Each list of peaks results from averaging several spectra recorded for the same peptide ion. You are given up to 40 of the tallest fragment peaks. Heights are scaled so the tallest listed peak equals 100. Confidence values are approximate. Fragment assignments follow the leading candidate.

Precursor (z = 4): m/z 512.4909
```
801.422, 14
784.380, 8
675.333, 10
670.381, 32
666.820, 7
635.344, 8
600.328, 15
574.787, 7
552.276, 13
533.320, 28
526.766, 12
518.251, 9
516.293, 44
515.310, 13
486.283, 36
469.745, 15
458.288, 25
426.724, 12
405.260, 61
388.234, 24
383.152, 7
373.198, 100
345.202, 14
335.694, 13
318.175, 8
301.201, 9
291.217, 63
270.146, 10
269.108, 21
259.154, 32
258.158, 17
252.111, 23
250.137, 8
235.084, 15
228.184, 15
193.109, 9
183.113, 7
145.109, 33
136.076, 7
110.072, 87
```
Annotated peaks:
291.217: y1
405.260: y2
533.320: y3
670.381: y4
335.694: y4++
801.422: y5
469.745: y6++
526.766: y7++
259.154: b1
373.198: b2
486.283: b3
600.328: b4
388.234: y2-NH3
515.310: y3-H2O
516.293: y3-NH3
518.251: y7-NH3++
675.333: y10-H3PO4++
784.380: b6-H3PO4
574.787: b9-H3PO4++
345.202: a2
458.288: a3
252.111: NH internal
269.108: HM internal
383.152: NHM internal
110.072: Imm-H
145.109: cleaved tag
Ranking:
* [iTRAQ4plex]-NNLNDS[Phospho]LNHMHQNK[iTRAQ4plex] (99%)
PTMs: an iTRAQ 4-plex tag on the N-terminus, phosphorylation on S6 and an iTRAQ 4-plex tag on K14 | Formula: C75[13C]6H132N27[15N]2O29PS | Calculated mass: 2045.9346 Da | Bonds covered: 11 of 13

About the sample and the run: The material is from Plasmodium falciparum. Precursors were fragmented using HCD.